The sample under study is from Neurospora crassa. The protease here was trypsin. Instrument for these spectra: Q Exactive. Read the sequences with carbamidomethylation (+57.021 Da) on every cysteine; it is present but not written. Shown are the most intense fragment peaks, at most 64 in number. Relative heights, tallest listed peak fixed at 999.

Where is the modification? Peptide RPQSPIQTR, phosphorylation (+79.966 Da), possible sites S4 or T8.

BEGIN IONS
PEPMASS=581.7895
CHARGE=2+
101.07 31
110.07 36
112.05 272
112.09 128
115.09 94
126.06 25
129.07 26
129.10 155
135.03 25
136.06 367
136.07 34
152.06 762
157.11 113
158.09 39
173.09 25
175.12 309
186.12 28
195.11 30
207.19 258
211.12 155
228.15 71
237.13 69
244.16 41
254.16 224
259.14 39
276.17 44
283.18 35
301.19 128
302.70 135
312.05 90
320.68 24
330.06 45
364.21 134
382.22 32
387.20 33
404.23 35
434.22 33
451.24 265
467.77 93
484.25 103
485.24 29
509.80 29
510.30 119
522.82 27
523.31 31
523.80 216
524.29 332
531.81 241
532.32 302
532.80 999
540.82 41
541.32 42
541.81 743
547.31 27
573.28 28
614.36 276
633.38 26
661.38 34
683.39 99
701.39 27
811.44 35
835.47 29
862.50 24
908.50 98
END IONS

RPQS(+79.97)PIQTR, with S4 as the site. ion(s): y2 at 276.17 and y5 at 614.36 | fits: S4 | does not fit: T8.

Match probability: 0.99
Explained peaks:
  101.07 immonium Q
  112.09 immonium R-NH3
  157.11 y1-H2O
  158.09 y1-NH3
  175.12 y1
  237.13 b2-NH3
  254.16 b2
  259.14 y2-NH3
  276.17 y2
  364.21 b3-H2O
  382.22 b3
  387.20 y3-NH3
  404.23 y3
  451.24 b4-H3PO4
  532.80 precursor-H3PO4++
  573.28 precursor-NH3++
  614.36 y5
  661.38 b6-H3PO4
  683.39 y6-H3PO4
  811.44 y7-H3PO4
  908.50 y8-H3PO4